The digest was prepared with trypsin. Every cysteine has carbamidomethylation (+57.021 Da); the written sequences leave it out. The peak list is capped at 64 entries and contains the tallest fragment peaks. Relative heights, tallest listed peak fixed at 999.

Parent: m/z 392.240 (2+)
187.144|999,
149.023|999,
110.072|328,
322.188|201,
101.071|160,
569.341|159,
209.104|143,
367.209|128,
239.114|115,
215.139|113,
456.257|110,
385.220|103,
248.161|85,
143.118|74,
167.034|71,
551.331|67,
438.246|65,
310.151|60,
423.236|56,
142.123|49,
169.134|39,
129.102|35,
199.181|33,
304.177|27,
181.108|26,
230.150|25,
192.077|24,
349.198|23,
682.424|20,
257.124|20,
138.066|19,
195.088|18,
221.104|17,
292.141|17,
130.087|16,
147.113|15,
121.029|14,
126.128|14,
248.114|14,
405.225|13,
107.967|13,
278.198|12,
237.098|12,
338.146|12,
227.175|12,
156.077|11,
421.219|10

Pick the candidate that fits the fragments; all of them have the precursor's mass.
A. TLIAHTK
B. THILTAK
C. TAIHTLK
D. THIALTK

Option A. b and y ions with a match: 7 for A, 3 for B, 3 for C and 5 for D.

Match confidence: confident, 99%
Interpreted peaks: 147.113 (y1) | 248.161 (y2) | 385.220 (y3) | 456.257 (y4) | 569.341 (y5) | 682.424 (y6) | 215.139 (b2) | 129.102 (y1-H2O) | 130.087 (y1-NH3) | 230.150 (y2-H2O) | 367.209 (y3-H2O) | 438.246 (y4-H2O) | 551.331 (y5-H2O) | 187.144 (a2) | 181.108 (AH-CO internal) | 199.181 (LI-CO internal) | 209.104 (AH internal) | 221.104 (HT-H2O internal) | 227.175 (LI internal) | 239.114 (HT internal) | 292.141 (AHT-H2O internal) | 310.151 (AHT internal) | 322.188 (IAH internal) | 423.236 (IAHT internal) | 110.072 (imm. H)